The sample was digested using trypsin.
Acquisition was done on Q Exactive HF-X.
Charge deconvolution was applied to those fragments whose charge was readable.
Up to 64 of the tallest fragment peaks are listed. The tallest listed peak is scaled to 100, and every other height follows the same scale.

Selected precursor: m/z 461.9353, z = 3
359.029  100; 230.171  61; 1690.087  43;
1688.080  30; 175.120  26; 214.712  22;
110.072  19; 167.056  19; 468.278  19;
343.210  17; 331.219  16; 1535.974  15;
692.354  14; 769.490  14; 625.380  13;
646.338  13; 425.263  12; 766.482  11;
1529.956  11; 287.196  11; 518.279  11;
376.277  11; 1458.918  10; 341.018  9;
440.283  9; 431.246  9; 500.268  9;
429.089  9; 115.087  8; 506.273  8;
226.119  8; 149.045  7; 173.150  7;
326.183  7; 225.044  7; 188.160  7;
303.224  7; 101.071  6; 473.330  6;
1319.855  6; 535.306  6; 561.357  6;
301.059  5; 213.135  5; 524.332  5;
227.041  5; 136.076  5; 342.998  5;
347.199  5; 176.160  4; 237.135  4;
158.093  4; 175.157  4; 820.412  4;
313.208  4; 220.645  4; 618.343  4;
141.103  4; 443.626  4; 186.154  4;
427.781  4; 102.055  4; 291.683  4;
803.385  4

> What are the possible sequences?
[+229.1629]-NSSQLTVHLR (almost certain)

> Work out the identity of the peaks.
101.07 immonium Q, 110.07 immonium H, 158.09 y1-NH3, 175.12 y1, 213.14 y3(2+), 230.17 tag ion, 425.26 y3, 431.25 b2, 468.28 y8-H2O(2+), 500.27 b3-H2O, 518.28 b3, 524.33 y4, 618.34 a4, 625.38 y5, 646.34 b4

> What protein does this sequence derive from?
Zinc finger protein 64 (ZFP64, Q9NTW7), residues 242 to 251.